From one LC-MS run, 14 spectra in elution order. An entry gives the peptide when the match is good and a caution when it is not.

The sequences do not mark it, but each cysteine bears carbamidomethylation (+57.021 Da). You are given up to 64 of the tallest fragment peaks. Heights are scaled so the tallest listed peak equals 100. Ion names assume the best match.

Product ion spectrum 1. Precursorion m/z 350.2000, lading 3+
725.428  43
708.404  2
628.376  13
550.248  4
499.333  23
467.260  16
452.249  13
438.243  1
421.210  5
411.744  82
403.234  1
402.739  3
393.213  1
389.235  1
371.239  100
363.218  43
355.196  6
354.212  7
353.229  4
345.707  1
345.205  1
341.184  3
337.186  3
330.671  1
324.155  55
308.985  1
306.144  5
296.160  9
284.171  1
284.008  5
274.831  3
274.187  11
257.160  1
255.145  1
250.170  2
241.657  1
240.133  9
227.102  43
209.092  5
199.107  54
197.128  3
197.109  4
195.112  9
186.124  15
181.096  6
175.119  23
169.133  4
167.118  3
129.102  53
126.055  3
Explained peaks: 175.119 -> y(1)+ +R; 274.187 -> y(2)+ +V; 371.239 -> y(3)+ +P; 186.124 -> y(3)++; 499.333 -> y(4)+ +K; 250.170 -> y(4)++; 628.376 -> y(5)+ +E; 725.428 -> y(6)+ +P; 363.218 -> y(6)++; 411.744 -> y(7)++ +P; 274.831 -> y(7)+++; 227.102 -> b(2)+ +PE; 324.155 -> b(3)+ +P; 421.210 -> b(4)+ +P; 550.248 -> b(5)+ +E; 257.160 -> y(2)-NH3+; 353.229 -> y(3)-H2O+; 354.212 -> y(3)-NH3+; 241.657 -> y(4)-NH3++; 708.404 -> y(6)-NH3+; 402.739 -> y(7)-H2O++; 403.234 -> y(7)-NH3++; 467.260 -> y(8)-H2O++; 209.092 -> b(2)-H2O+; 306.144 -> b(3)-H2O+; 330.671 -> b(6)-H2O++; 199.107 -> a(2)+; 296.160 -> a(3)+; 393.213 -> a(4)+; 167.118 -> int(PP-CO); 169.133 -> int(PV-CO); 195.112 -> int(PP); 197.128 -> int(PV); 337.186 -> int(PEK-H2O); 355.196 -> int(PEK); 452.249 -> int(PPEK)
Best hit: PEPPEKPVR, probability 90%
Theoretical neutral mass: 1047.5713 Da
Error: +6.5 ppm
Protein: Bridging integrator 2 (BIN2, Q9UBW5)
Location: 469-477

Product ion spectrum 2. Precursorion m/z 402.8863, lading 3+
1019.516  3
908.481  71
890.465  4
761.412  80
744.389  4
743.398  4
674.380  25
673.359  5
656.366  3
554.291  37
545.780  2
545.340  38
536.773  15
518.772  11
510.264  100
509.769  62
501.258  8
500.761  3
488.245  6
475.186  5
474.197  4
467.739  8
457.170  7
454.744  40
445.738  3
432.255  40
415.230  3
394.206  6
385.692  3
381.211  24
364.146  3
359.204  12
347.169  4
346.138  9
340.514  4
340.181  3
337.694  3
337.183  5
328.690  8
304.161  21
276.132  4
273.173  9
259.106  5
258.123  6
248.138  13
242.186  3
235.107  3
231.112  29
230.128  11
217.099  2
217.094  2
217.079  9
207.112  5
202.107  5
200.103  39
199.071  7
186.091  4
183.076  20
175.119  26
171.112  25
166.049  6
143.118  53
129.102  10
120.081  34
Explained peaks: 175.119 -> y(1)+ +R; 304.161 -> y(2)+ +E; 432.255 -> y(3)+ +K; 545.340 -> y(4)+ +I; 273.173 -> y(4)++; 674.380 -> y(5)+ +E; 337.694 -> y(5)++; 761.412 -> y(6)+ +S; 381.211 -> y(6)++; 908.481 -> y(7)+ +F; 454.744 -> y(7)++; 518.772 -> y(8)++ +Q; 554.291 -> y(9)++ +A; 171.112 -> b(2)+ +VA; 415.230 -> y(3)-NH3+; 656.366 -> y(5)-H2O+; 328.690 -> y(5)-H2O++; 743.398 -> y(6)-H2O+; 744.389 -> y(6)-NH3+; 890.465 -> y(7)-H2O+; 445.738 -> y(7)-H2O++; 1019.516 -> y(8)-NH3+; 509.769 -> y(8)-H2O++; 510.264 -> y(8)-NH3++; 545.780 -> y(9)-NH3++; 143.118 -> a(2)+; 199.071 -> int(SE-H2O); 200.103 -> int(AQ); 207.112 -> int(FS-CO); 217.079 -> int(SE); 235.107 -> int(FS); 242.186 -> int(IK); 248.138 -> int(QF-CO); 276.132 -> int(QF); 346.138 -> int(FSE-H2O); 347.169 -> int(AQF); 364.146 -> int(FSE); 120.081 -> immonium F
Best hit: VAQFSEIKER, probability 99%
Theoretical neutral mass: 1205.6404 Da
Error: -2.8 ppm
Protein: Bridging integrator 2 (BIN2, Q9UBW5)
Location: 129-138

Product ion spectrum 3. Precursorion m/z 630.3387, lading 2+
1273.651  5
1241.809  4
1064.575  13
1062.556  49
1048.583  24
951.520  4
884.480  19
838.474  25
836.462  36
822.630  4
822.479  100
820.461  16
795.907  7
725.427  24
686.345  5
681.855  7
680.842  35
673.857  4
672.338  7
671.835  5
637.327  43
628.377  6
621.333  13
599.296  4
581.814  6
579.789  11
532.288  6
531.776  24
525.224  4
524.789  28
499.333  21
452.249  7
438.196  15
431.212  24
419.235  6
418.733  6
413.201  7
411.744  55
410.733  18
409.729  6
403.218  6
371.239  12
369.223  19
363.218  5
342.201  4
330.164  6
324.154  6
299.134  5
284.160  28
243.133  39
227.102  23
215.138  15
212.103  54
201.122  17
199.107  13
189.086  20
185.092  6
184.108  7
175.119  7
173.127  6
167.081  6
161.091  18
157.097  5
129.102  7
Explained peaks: 175.119 -> y(1)+ +R; 371.239 -> y(3)+ +PV; 499.333 -> y(4)+ +K; 628.377 -> y(5)+ +E; 725.427 -> y(6)+ +P; 363.218 -> y(6)++; 822.479 -> y(7)+ +P; 411.744 -> y(7)++; 951.520 -> y(8)+ +E; 1048.583 -> y(9)+ +P; 524.789 -> y(9)++; 581.814 -> y(10)++ +N; 212.103 -> b(2)+ +PN; 438.196 -> b(4)+ +PE; 184.108 -> a(2)+; 621.333 -> prec-H2O++; 324.154 -> int(PEP); 452.249 -> int(PPEK)
Best hit: PNPEPPEKPVR, probability 99%
Theoretical neutral mass: 1258.6670 Da
Error: -3.3 ppm
Protein: Bridging integrator 2 (BIN2, Q9UBW5)
Location: 467-477

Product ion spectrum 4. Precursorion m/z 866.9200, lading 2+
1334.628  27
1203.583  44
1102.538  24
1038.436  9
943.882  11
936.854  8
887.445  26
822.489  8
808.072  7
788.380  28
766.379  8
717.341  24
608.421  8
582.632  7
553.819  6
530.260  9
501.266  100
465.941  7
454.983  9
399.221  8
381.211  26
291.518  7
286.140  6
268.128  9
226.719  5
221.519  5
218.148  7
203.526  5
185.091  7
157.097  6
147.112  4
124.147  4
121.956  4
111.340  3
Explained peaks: 147.112 -> y(1)+ +K; 218.148 -> y(2)+ +A; 501.266 -> y(5)+ +PGE; 717.341 -> y(7)+ +SE; 788.380 -> y(8)+ +A; 887.445 -> y(9)+ +V; 1102.538 -> y(11)+ +SQ; 1203.583 -> y(12)+ +T; 1334.628 -> y(13)+ +M; 185.091 -> b(2)+ +SP; 286.140 -> b(3)+ +T; 399.221 -> b(4)+ +L; 530.260 -> b(5)+ +M; 766.379 -> y(15)-NH3++; 268.128 -> b(3)-H2O+; 381.211 -> b(4)-H2O+; 157.097 -> a(2)+
Best hit: SPTLMTSQVASEPGEAK, probability 99%
Theoretical neutral mass: 1731.8349 Da
Error: -5.5 ppm
Protein: Bridging integrator 2 (BIN2, Q9UBW5)
Location: 498-514

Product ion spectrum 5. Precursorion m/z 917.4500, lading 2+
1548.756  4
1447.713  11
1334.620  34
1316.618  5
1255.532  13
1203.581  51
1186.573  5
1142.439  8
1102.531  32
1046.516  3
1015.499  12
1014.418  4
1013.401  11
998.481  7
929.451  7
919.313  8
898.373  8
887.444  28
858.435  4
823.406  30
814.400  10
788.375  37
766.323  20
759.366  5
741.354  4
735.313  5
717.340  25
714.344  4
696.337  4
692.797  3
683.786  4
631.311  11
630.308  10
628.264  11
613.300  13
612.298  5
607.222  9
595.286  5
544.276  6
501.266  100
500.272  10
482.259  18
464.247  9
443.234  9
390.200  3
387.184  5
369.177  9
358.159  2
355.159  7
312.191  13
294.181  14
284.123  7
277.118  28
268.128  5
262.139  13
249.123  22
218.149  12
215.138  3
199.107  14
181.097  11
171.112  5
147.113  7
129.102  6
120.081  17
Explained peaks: 147.113 -> y(1)+ +K; 218.149 -> y(2)+ +A; 501.266 -> y(5)+ +PGE; 630.308 -> y(6)+ +E; 717.340 -> y(7)+ +S; 788.375 -> y(8)+ +A; 887.444 -> y(9)+ +V; 1015.499 -> y(10)+ +Q; 1102.531 -> y(11)+ +S; 1203.581 -> y(12)+ +T; 1334.620 -> y(13)+ +M; 1447.713 -> y(14)+ +L; 1548.756 -> y(15)+ +T; 823.406 -> y(16)++ +P; 387.184 -> b(4)+; 500.272 -> b(5)+ +L; 631.311 -> b(6)+ +M; 1046.516 -> b(10)+; 129.102 -> y(1)-H2O+; 612.298 -> y(6)-H2O+; 998.481 -> y(10)-NH3+; 814.400 -> y(16)-H2O++; 268.128 -> b(3)-H2O+; 369.177 -> b(4)-H2O+; 482.259 -> b(5)-H2O+; 613.300 -> b(6)-H2O+; 714.344 -> b(7)-H2O+; 1186.573 -> b(12)-H2O+; 171.112 -> int(VA); 181.097 -> int(PT-H2O); 199.107 -> int(PT); 215.138 -> int(TL); 284.123 -> int(EPG); 294.181 -> int(PTL-H2O); 312.191 -> int(PTL); 355.159 -> int(PGEA); 443.234 -> int(PTLM); 544.276 -> int(PTLMT)
Best hit: TSPTLMTSQVASEPGEAK, probability 99%
Theoretical neutral mass: 1832.8826 Da
Error: +1.6 ppm
Protein: Bridging integrator 2 (BIN2, Q9UBW5)
Location: 497-514

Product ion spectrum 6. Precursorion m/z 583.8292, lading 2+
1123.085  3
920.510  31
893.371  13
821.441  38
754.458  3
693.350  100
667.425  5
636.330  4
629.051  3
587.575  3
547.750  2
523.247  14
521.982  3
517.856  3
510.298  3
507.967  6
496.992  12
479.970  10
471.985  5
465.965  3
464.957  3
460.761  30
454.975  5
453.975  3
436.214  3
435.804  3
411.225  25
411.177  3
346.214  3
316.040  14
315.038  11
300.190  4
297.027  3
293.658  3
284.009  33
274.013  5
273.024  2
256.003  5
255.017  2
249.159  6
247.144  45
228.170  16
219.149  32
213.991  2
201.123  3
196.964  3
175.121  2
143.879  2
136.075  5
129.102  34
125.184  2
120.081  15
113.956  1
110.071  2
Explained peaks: 175.121 -> y(1)+ +R; 436.214 -> y(4)+ +SSS; 523.247 -> y(5)+ +S; 636.330 -> y(6)+ +L; 693.350 -> y(7)+ +G; 821.441 -> y(8)+ +K; 411.225 -> y(8)++; 920.510 -> y(9)+ +V; 460.761 -> y(9)++; 510.298 -> y(10)++ +V; 247.144 -> b(2)+ +FV; 346.214 -> b(3)+ +V; 219.149 -> a(2)+; 201.123 -> int(LS); 228.170 -> int(VK); 120.081 -> immonium F
Best hit: FVVKGLSSSSR, probability 99%
Theoretical neutral mass: 1165.6455 Da
Error: -1.4 ppm
Protein: Bridging integrator 2 (BIN2, Q9UBW5)
Location: 247-257

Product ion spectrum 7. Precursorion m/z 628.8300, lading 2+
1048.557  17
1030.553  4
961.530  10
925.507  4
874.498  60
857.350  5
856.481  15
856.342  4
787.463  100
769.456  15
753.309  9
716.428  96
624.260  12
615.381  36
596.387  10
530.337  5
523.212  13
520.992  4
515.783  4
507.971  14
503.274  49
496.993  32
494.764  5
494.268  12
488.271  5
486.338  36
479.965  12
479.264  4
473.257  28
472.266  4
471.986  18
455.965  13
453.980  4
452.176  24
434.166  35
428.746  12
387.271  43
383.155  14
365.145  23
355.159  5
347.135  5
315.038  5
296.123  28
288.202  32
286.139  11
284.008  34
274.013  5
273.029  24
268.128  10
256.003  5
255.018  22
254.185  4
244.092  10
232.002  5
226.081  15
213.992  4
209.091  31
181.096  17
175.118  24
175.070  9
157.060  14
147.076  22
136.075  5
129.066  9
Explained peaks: 175.118 -> y(1)+ +R; 288.202 -> y(2)+ +L; 387.271 -> y(3)+ +V; 486.338 -> y(4)+ +V; 615.381 -> y(5)+ +E; 716.428 -> y(6)+ +T; 787.463 -> y(7)+ +A; 874.498 -> y(8)+ +S; 961.530 -> y(9)+ +S; 1048.557 -> y(10)+ +S; 209.091 -> b(2)+ +[-17.0265]-QP; 296.123 -> b(3)+ +S; 383.155 -> b(4)+ +S; 769.456 -> y(7)-H2O+; 856.481 -> y(8)-H2O+; 428.746 -> y(8)-H2O++; 472.266 -> y(9)-H2O++; 1030.553 -> y(10)-H2O+; 515.783 -> y(10)-H2O++; 365.145 -> b(4)-H2O+; 452.176 -> b(5)-H2O+; 523.212 -> b(6)-H2O+; 624.260 -> b(7)-H2O+; 753.309 -> b(8)-H2O+; 181.096 -> a(2)+; 268.128 -> a(3)+; 355.159 -> a(4)+; 147.076 -> int(SS-CO); 157.060 -> int(SS-H2O); 175.070 -> int(SS)
Best hit: [-17.0265]-QPSSSATEVVLR, probability 90%
Theoretical neutral mass: 1255.6408 Da
Error: +3.7 ppm
Protein: Bridging integrator 2 (BIN2, Q9UBW5)
Location: 379-390

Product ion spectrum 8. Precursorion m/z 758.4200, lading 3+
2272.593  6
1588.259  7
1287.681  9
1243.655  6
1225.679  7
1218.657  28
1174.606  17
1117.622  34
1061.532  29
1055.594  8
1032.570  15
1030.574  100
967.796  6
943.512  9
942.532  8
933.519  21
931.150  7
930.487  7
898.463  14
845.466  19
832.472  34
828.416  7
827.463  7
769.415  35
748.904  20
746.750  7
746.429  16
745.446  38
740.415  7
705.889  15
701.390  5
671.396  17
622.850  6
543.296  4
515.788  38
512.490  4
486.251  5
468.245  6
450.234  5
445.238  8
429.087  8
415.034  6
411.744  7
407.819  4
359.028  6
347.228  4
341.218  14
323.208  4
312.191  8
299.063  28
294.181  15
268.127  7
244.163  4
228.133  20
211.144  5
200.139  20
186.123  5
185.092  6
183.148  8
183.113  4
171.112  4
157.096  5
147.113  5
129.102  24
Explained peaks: 147.113 -> y(1)+ +K; 347.228 -> y(3)+ +SL; 745.446 -> y(7)+; 832.472 -> y(8)+ +S; 933.519 -> y(9)+ +T; 1030.574 -> y(10)+ +P; 515.788 -> y(10)++; 1117.622 -> y(11)+ +S; 1218.657 -> y(12)+ +T; 671.396 -> b(6)+; 1055.594 -> b(10)+; 1243.655 -> b(12)+ +TS; 129.102 -> y(1)-H2O+; 705.889 -> y(14)-H2O++; 740.415 -> b(7)-H2O+; 828.416 -> b(8)-NH3+; 898.463 -> b(18)-H2O++; 157.096 -> int(SP-CO); 183.148 -> int(PL-CO); 185.092 -> int(SP); 211.144 -> int(PL); 294.181 -> int(PLT-H2O); 312.191 -> int(PLT); 486.251 -> int(PSTLS)
Best hit: [+43.0058]-VRTATVSSPLTSPTSPSTLSLK, probability 90%
Theoretical neutral mass: 2272.2274 Da
Error: +4.7 ppm
Protein: Bridging integrator 2 (BIN2, Q9UBW5)
Location: 266-287

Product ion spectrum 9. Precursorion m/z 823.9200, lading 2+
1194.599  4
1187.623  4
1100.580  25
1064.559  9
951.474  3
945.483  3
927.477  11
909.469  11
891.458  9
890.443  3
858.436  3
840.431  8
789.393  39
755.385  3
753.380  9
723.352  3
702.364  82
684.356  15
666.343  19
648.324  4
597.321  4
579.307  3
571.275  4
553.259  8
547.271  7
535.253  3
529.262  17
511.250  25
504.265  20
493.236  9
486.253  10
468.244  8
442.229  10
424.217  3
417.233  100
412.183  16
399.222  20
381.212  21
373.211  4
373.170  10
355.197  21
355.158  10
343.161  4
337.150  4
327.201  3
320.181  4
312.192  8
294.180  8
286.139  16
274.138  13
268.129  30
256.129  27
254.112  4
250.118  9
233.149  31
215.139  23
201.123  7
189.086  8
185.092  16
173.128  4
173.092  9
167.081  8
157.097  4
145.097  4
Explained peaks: 233.149 -> y(2)+ +TL; 320.181 -> y(3)+ +S; 417.233 -> y(4)+ +P; 504.265 -> y(5)+ +S; 702.364 -> y(7)+ +PT; 789.393 -> y(8)+ +S; 890.443 -> y(9)+ +T; 1100.580 -> y(11)+ +PL; 1187.623 -> y(12)+ +S; 173.092 -> b(2)+ +TA; 274.138 -> b(3)+ +T; 373.211 -> b(4)+ +V; 547.271 -> b(6)+ +SS; 945.483 -> b(10)+; 215.139 -> y(2)-H2O+; 399.222 -> y(4)-H2O+; 486.253 -> y(5)-H2O+; 684.356 -> y(7)-H2O+; 256.129 -> b(3)-H2O+; 355.197 -> b(4)-H2O+; 442.229 -> b(5)-H2O+; 529.262 -> b(6)-H2O+; 927.477 -> b(10)-H2O+; 145.097 -> a(2)+; 157.097 -> int(SP-CO); 167.081 -> int(SP-H2O); 173.128 -> int(TV-CO); 185.092 -> int(SP); 189.086 -> int(TS); 201.123 -> int(TV); 268.129 -> int(TSP-H2O); 286.139 -> int(TSP); 294.180 -> int(PLT-H2O); 312.192 -> int(PLT); 373.170 -> int(SPTS); 597.321 -> int(PLTSPT)
Best hit: TATVSSPLTSPTSPSTL, probability 90%
Theoretical neutral mass: 1645.8410 Da
Error: -9.5 ppm
Protein: Bridging integrator 2 (BIN2, Q9UBW5)
Location: 268-284

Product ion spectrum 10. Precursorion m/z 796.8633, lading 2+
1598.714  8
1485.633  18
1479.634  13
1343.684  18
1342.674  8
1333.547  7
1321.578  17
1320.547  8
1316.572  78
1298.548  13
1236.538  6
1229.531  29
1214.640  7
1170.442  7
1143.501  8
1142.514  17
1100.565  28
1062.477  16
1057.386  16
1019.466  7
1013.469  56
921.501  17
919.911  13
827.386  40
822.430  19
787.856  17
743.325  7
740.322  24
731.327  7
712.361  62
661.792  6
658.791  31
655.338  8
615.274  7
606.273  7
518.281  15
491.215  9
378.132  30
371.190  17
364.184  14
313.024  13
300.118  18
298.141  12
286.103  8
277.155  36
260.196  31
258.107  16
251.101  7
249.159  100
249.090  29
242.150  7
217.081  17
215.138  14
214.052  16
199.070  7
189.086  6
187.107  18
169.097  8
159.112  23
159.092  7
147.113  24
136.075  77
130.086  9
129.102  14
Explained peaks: 147.113 -> y(1)+ +K; 260.196 -> y(2)+ +L; 518.281 -> y(4)+ +EE; 655.338 -> y(5)+ +H; 712.361 -> y(6)+ +G; 827.386 -> y(7)+ +D; 1013.469 -> y(8)+ +W; 1142.514 -> y(9)+ +E; 1229.531 -> y(10)+ +S; 615.274 -> y(10)++; 1316.572 -> y(11)+ +S; 658.791 -> y(11)++; 1479.634 -> y(12)+ +Y; 740.322 -> y(12)++; 277.155 -> b(2)+ +IY; 364.184 -> b(3)+ +S; 129.102 -> y(1)-H2O+; 130.086 -> y(1)-NH3+; 606.273 -> y(10)-H2O++; 249.159 -> a(2)+; 787.856 -> prec-H2O++; 189.086 -> int(SE-CO); 199.070 -> int(SE-H2O); 217.081 -> int(SE); 251.101 -> int(YS); 136.075 -> immonium Y; 159.092 -> immonium W
Best hit: IYSSEWDGHEELK, probability 99%
Theoretical neutral mass: 1591.7155 Da
Error: -2.1 ppm
Protein: Bridging integrator 2 (BIN2, Q9UBW5)
Location: 88-100

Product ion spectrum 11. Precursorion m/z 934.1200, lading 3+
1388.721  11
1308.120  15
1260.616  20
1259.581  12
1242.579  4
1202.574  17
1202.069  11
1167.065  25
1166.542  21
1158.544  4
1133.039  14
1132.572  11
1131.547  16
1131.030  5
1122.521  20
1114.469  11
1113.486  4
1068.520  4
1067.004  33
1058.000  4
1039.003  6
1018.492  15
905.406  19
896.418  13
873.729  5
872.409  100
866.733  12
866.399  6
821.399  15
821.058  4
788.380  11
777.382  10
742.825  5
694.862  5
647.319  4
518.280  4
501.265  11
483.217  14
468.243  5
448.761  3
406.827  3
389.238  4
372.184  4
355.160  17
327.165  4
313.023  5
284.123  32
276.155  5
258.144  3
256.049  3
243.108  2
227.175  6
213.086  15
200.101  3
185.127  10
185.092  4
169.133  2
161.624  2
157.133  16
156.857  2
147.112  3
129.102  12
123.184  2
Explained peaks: 147.112 -> y(1)+ +K; 276.155 -> y(2)+ +E; 389.238 -> y(3)+ +I; 518.280 -> y(4)+ +E; 647.319 -> y(5)+ +E; 905.406 -> y(7)+ +EE; 1018.492 -> y(8)+ +L; 1260.616 -> y(10)+ +EL; 1388.721 -> y(11)+ +K; 694.862 -> y(11)++; 1067.004 -> y(18)++; 1131.030 -> y(19)++ +Q; 1166.542 -> y(20)++ +A; 1202.069 -> y(21)++ +A; 1259.581 -> y(22)++ +D; 1308.120 -> y(23)++ +P; 872.409 -> y(23)+++; 185.127 -> b(2)+ +LA; 468.243 -> b(5)+ +PDA; 129.102 -> y(1)-H2O+; 258.144 -> y(2)-H2O+; 1058.000 -> y(18)-H2O++; 1122.521 -> y(19)-NH3++; 157.133 -> a(2)+; 284.123 -> int(APD); 355.160 -> int(APDA); 483.217 -> int(PDAAQ); 1202.574 -> y(21)++ isotope
Best hit: LAPDAAQGEDNSEIKELLEEEEIEK with an M+1 precursor, probability 90%
Theoretical neutral mass: 2798.3345 Da
Protein: Bridging integrator 2 (BIN2, Q9UBW5)
Location: 299-323

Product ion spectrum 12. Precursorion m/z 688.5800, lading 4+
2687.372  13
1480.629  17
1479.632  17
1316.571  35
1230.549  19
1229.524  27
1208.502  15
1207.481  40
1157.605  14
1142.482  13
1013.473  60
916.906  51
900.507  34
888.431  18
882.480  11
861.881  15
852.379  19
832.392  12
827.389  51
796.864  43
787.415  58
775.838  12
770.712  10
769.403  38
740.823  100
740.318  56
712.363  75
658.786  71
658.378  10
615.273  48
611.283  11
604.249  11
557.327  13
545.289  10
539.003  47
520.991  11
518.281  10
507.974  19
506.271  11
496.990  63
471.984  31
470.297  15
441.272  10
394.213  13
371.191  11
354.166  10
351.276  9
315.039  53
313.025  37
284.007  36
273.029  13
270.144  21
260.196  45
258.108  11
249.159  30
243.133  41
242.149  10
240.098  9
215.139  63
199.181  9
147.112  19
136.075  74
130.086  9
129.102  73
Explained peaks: 147.112 -> y(1)+ +K; 260.196 -> y(2)+ +L; 518.281 -> y(4)+ +EE; 712.363 -> y(6)+ +GH; 827.389 -> y(7)+ +D; 1013.473 -> y(8)+ +W; 615.273 -> y(10)++ +SE; 1316.571 -> y(11)+ +S; 658.786 -> y(11)++; 1479.632 -> y(12)+ +Y; 740.318 -> y(12)++; 796.864 -> y(13)++ +I; 129.102 -> y(1)-H2O+; 130.086 -> y(1)-NH3+; 852.379 -> y(14)-H2O++; 916.906 -> y(15)-H2O++; 136.075 -> immonium Y; 740.823 -> y(12)++ isotope; 1480.629 -> y(12)+ isotope
Best hit: SKRVSETLQ[+0.9840]EIYSSEWDGHEELK, probability 75% / SKRVSETLQEIYSSEWDGHEELK with an M+1 precursor, probability 10%
The extra dalton could be deamidation or an isotope peak.
Protein: Bridging integrator 2 (BIN2, Q9UBW5)
Location: 78-100

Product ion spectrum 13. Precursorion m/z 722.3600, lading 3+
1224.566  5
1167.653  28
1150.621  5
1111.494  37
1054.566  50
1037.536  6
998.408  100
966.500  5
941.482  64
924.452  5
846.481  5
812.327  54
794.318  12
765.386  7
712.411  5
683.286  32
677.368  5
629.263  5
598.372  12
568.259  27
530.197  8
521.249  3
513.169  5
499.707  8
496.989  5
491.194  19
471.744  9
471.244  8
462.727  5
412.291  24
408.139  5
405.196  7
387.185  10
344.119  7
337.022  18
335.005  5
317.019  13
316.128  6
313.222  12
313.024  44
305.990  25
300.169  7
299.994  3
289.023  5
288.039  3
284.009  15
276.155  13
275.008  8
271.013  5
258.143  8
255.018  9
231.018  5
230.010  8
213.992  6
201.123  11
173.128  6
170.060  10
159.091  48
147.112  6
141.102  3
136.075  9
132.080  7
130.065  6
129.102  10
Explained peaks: 147.112 -> y(1)+ +K; 276.155 -> y(2)+ +E; 405.196 -> y(3)+ +E; 568.259 -> y(4)+ +Y; 683.286 -> y(5)+ +D; 812.327 -> y(6)+ +E; 998.408 -> y(7)+ +W; 499.707 -> y(7)++; 1111.494 -> y(8)+ +L; 1224.566 -> y(9)+ +L; 313.222 -> b(3)+ +KAI; 412.291 -> b(4)+ +V; 598.372 -> b(5)+ +W; 712.411 -> b(6)+ +N; 941.482 -> b(8)+ +ND; 471.244 -> b(8)++; 1054.566 -> b(9)+ +L; 1167.653 -> b(10)+ +L; 677.368 -> b(11)++ +W; 129.102 -> y(1)-H2O+; 258.143 -> y(2)-H2O+; 387.185 -> y(3)-H2O+; 794.318 -> y(6)-H2O+; 491.194 -> y(7)-NH3++; 924.452 -> b(8)-NH3+; 462.727 -> b(8)-NH3++; 1037.536 -> b(9)-NH3+; 1150.621 -> b(10)-NH3+; 300.169 -> int(LW); 316.128 -> int(WE); 344.119 -> int(NND); 408.139 -> int(EDY); 530.197 -> int(WNND); 136.075 -> immonium Y; 159.091 -> immonium W; 471.744 -> b(8)++ isotope
Best hit: KAIVWNNDLLWEDYEEK, probability 90%
Theoretical neutral mass: 2164.0477 Da
Error: +4.8 ppm
Protein: Bridging integrator 2 (BIN2, Q9UBW5)
Location: 100-116

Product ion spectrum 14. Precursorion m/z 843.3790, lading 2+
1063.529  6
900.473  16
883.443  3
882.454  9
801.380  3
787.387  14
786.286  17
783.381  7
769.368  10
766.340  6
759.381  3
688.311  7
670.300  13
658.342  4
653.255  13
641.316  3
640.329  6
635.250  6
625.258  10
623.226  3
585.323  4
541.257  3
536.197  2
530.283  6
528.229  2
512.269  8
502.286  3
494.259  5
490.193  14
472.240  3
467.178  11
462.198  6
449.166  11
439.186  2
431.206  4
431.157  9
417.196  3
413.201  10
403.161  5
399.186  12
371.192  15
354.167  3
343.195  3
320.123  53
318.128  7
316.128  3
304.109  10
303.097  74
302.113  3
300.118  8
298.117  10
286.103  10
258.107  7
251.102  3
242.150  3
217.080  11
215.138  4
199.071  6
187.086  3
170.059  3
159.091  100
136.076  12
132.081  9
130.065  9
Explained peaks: 320.123 -> y(2)+ +WD; 449.166 -> y(3)+ +E; 536.197 -> y(4)+ +S; 623.226 -> y(5)+ +S; 786.286 -> y(6)+ +Y; 417.196 -> b(4)+; 530.283 -> b(5)+ +L; 658.342 -> b(6)+ +Q; 787.387 -> b(7)+ +E; 900.473 -> b(8)+ +I; 1063.529 -> b(9)+ +Y; 302.113 -> y(2)-H2O+; 431.157 -> y(3)-H2O+; 399.186 -> b(4)-H2O+; 512.269 -> b(5)-H2O+; 640.329 -> b(6)-H2O+; 641.316 -> b(6)-NH3+; 769.368 -> b(7)-H2O+; 882.454 -> b(8)-H2O+; 883.443 -> b(8)-NH3+; 502.286 -> a(5)+; 199.071 -> int(SE-H2O); 215.138 -> int(TL); 217.080 -> int(SE); 242.150 -> int(LQ); 251.102 -> int(YS); 258.107 -> int(QE); 298.117 -> int(EW-H2O); 300.118 -> int(SET-H2O); 316.128 -> int(EW); 318.128 -> int(SET); 343.195 -> int(TLQ); 371.192 -> int(LQE); 403.161 -> int(SEW); 467.178 -> int(YSSE); 472.240 -> int(ETLQ); 490.193 -> int(SSEW); 136.076 -> immonium Y; 159.091 -> immonium W
Best hit: VSETLQEIYSSEWD, probability 99%
Theoretical neutral mass: 1684.7468 Da
Error: -2.0 ppm
Protein: Bridging integrator 2 (BIN2, Q9UBW5)
Location: 81-94

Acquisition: Organism of origin: Homo sapiens. The fragments were produced by HCD.